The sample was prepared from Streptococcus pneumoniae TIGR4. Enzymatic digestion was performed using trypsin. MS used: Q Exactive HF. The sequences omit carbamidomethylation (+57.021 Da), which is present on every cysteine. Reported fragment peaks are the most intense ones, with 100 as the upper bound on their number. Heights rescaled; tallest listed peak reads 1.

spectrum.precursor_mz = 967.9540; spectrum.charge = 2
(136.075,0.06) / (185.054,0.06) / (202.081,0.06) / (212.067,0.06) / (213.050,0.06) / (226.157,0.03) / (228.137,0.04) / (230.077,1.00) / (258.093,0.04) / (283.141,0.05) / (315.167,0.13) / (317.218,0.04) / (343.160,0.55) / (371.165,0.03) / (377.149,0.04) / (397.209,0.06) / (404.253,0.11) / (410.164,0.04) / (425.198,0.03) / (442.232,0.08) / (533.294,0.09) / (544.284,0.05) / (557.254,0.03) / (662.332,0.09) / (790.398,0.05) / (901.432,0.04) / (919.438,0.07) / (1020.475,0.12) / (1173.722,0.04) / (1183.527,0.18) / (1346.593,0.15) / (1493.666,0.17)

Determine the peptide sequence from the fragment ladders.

The precursor appears at m/z 967.9540 with charge 2+; its neutral mass is 1933.893 Da.

Stepping through the y ions from the C-terminus, beginning from water plus a proton (19.018):
y ion 317.218: +298.200 = an unassigned stretch
y ion 404.253: +87.035 = S
y ion 533.294: +129.041 = E
y ion 662.332: +129.038 = E
y ion 790.398: +128.066 = Q
y ion 919.438: +129.040 = E
y ion 1020.475: +101.037 = T
y ion 1183.527: +163.052 = Y
y ion 1346.593: +163.066 = Y
y ion 1493.666: +147.073 = F
Difference between MH+ and the last y ion: 441.23 = an unassigned stretch

Here is the b series, read from the N-terminus and starting from a proton (1.007):
b2 230.077: +229.070 = tentatively D + N, order unknown
b3 343.160: +113.083 = L/I
b4 442.232: +99.072 = V

From these steps alone: {229.070}LVFYYTEQEES{298.200}. Mass does not tell L from I, so L stands for either.

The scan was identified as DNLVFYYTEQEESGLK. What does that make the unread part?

229.070: DN, 229.070 by calculation
298.200: GLK, 298.200 by calculation
Its calculated mass is 1933.895 Da, and the precursor gives 1933.893.

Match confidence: 99%
Peaks accounted for:
  136.075 imm Y
  202.081 a2
  212.067 b2-H2O
  213.050 b2-NH3
  230.077 b2
  315.167 a3
  317.218 y3
  343.160 b3
  404.253 y4
  425.198 b4-NH3
  442.232 b4
  533.294 y5
  662.332 y6
  790.398 y7
  901.432 y8-H2O
  919.438 y8
  1020.475 y9
  1183.527 y10
  1346.593 y11
  1493.666 y12